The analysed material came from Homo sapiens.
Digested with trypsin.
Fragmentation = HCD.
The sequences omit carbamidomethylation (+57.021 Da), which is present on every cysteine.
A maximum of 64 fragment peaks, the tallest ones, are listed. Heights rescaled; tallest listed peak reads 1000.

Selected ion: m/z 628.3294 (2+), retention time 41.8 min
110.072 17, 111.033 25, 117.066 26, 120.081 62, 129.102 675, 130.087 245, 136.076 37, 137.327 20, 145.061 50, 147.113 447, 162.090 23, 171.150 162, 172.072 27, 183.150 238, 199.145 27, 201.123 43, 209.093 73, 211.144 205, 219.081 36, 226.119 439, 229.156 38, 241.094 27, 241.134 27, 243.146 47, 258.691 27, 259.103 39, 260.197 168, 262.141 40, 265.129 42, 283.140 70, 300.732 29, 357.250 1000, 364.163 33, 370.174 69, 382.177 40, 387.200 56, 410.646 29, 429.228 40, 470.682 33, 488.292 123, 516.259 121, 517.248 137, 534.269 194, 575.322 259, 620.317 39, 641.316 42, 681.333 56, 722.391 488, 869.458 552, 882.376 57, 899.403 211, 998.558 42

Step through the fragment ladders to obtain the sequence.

The precursor at m/z 628.3294 with charge 2+ has a neutral mass of 1254.644 Da.

y series | from C-terminus | start H2O + H+ (19.018):
y1 147.113: +128.095 = K
y2 260.197: +113.084 = L/I
y3 357.250: +97.053 = P
y4 488.292: +131.042 = M
y5 575.322: +87.030 = S
y6 722.391: +147.069 = F
y7 869.458: +147.067 = F
Gap between the last y ion and the whole peptide (MH+): 386.19 = a gap that this step does not resolve

Stepping through the b ions from the N-terminus, beginning from a proton (1.007):
b2 145.061: +144.054 = possibly G + S (order not shown)
b3 259.103: +114.042 = N
b4 387.200: +128.097 = K
b5 534.269: +147.069 = F
b6 681.333: +147.064 = F
b8 899.403: +218.070 = possibly A + M(+15.99), or M + S (order not shown)
From the final b ion to the whole peptide (MH+ minus water): 338.24 = a gap that this step does not resolve

Reading, N- to C-terminus: (144.054 Da)NKFFSMPLK (unresolved stretches are given as masses). Leu and Ile weigh the same, so both are written L.

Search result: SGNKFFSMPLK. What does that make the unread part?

SG accounts for the 144.054 gap (calc. 144.053).
Total: 1254.643 Da calculated, 1254.644 Da from the precursor.

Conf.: 0.99
Labelled peaks:
  117.066 a2
  120.081 imm. F
  129.102 y1-H2O
  130.087 y1-NH3
  145.061 b2
  147.113 y1
  172.072 internal GN
  183.150 internal PL-CO
  211.144 internal PL
  219.081 internal SM
  241.094 b3-H2O
  243.146 internal NK
  259.103 b3
  260.197 y2
  357.250 y3
  364.163 internal FFS-H2O
  370.174 b4-NH3
  382.177 internal FFS
  387.200 b4
  488.292 y4
  516.259 b5-H2O
  534.269 b5
  575.322 y5
  681.333 b6
  722.391 y6
  869.458 y7
  882.376 b8-NH3
  899.403 b8